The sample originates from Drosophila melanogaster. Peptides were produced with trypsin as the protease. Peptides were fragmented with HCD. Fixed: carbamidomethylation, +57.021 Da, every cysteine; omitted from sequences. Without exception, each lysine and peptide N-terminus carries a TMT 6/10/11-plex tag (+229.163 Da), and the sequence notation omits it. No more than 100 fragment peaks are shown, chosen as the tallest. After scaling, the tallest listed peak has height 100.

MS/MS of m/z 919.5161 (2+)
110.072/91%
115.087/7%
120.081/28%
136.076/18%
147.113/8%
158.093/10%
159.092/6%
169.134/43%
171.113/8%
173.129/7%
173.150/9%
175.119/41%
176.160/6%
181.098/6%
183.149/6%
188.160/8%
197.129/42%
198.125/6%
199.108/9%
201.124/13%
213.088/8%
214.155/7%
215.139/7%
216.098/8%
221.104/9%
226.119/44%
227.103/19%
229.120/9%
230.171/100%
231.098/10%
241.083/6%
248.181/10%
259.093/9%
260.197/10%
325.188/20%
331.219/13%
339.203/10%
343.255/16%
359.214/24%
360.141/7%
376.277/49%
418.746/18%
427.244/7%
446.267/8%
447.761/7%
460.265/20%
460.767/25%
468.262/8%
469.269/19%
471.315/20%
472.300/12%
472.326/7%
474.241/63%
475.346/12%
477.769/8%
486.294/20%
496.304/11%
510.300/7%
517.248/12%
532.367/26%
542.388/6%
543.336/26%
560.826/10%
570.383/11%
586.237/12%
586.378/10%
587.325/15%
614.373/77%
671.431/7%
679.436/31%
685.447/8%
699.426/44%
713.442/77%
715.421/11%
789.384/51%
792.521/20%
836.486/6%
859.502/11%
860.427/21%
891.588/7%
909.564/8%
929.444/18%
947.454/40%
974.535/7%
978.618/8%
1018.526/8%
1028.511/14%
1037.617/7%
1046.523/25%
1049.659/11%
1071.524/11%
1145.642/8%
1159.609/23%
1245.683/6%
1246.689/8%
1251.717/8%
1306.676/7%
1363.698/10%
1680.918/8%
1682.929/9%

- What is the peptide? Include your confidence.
    EDISDASVIFGVK (confidence 0.99)

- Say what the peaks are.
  {"tag ion": 230.171, "b2": 474.241, "b5": 789.384, "y1": 376.277, "b7": 947.454, "y4": 679.436, "imm. F": 120.081, "y3": 532.367, "b8": 1046.523, "b1": 359.214, "b9": 1159.609, "b6": 860.427, "y5": 792.521, "b7-H2O": 929.444, "b3": 587.325, "b8-H2O": 1028.511, "a1": 331.219, "y2": 475.346, "y8": 1049.659, "b11": 1363.698, "y7": 978.618, "a8": 1018.526, "y10": 1251.717, "b10": 1306.676, "y6": 891.588}

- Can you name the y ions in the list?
  y1, y2, y3, y4, y5, y6, y7, y8 and y10.